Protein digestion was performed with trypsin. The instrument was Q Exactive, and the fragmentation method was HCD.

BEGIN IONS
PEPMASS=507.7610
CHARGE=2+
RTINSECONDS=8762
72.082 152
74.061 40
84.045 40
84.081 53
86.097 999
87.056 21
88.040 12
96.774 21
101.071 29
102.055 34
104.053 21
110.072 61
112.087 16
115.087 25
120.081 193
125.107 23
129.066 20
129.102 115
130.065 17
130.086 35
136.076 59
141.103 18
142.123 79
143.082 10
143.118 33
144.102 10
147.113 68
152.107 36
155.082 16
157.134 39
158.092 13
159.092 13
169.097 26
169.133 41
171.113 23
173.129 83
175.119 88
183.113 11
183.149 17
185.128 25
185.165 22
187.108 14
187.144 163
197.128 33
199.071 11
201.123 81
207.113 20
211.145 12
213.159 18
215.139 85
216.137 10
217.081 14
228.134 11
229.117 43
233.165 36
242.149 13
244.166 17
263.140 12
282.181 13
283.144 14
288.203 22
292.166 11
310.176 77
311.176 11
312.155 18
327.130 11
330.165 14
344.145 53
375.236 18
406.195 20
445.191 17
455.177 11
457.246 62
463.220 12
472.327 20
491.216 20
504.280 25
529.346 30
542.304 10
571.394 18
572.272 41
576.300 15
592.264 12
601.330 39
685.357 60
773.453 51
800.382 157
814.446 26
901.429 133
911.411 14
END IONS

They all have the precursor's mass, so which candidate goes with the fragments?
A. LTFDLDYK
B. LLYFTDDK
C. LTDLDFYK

LTDLDFYK, labeled C. b and y ions with a match: 5 for A, 2 for B and 9 for C.

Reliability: 99%
Marked peaks:
| m/z | ion |
|---|---|
| 74.06 | imm(T) |
| 84.08 | imm(K-NH3) |
| 86.10 | imm(L/I) |
| 88.04 | imm(D) |
| 120.08 | imm(F) |
| 129.10 | y1-H2O |
| 130.09 | y1-NH3 |
| 136.08 | imm(Y) |
| 147.11 | y1 |
| 187.14 | a2 |
| 197.13 | b2-H2O |
| 199.07 | int. TD-H2O |
| 201.12 | int. DL-CO |
| 215.14 | b2 |
| 217.08 | int. TD |
| 229.12 | int. DL |
| 292.17 | y2-H2O |
| 310.18 | y2 |
| 312.16 | b3-H2O |
| 330.17 | b3 |
| 344.15 | int. DLD |
| 445.19 | int. TDLD |
| 457.25 | y3 |
| 491.22 | int. DLDF |
| 572.27 | y4 |
| 685.36 | y5 |
| 800.38 | y6 |
| 901.43 | y7 |